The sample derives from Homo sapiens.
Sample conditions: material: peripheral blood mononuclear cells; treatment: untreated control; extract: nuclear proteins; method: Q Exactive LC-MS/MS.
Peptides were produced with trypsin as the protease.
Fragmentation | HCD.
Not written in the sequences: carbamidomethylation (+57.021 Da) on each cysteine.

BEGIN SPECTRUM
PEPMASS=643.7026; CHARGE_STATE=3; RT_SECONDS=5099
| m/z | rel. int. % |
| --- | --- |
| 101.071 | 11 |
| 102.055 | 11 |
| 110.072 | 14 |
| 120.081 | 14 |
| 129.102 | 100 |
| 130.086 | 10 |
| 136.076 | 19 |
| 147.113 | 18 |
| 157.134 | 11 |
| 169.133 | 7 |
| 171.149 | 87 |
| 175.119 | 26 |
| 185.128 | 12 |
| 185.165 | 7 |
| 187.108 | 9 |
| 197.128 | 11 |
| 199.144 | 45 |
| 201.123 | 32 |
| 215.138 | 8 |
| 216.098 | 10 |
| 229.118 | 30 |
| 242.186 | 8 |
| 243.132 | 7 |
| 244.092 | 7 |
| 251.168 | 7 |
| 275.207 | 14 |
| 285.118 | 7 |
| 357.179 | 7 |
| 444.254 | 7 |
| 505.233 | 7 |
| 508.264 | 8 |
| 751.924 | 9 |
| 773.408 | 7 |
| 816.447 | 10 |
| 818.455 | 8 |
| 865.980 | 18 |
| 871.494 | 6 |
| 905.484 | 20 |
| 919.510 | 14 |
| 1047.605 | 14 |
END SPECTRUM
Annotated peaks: 147.113 -> y1 +K, 275.207 -> y2 +K, 919.510 -> y8, 1047.605 -> y9 +K, 751.924 -> y13^2+, 816.447 -> y14^2+ +E, 865.980 -> y15^2+ +V, 199.144 -> b2 +VV, 129.102 -> y1-18, 130.086 -> y1-17, 171.149 -> a2, 357.179 -> LEN internal, 102.055 -> immonium E
Call: VVVELENVKSESDLLKK - 0.90
Mods: none; Precursor mass error: +1.5 ppm; Taxon: Homo sapiens; Neutral mass: 1928.086 Da; Stretches of unproven order: L5-V8, S10-L15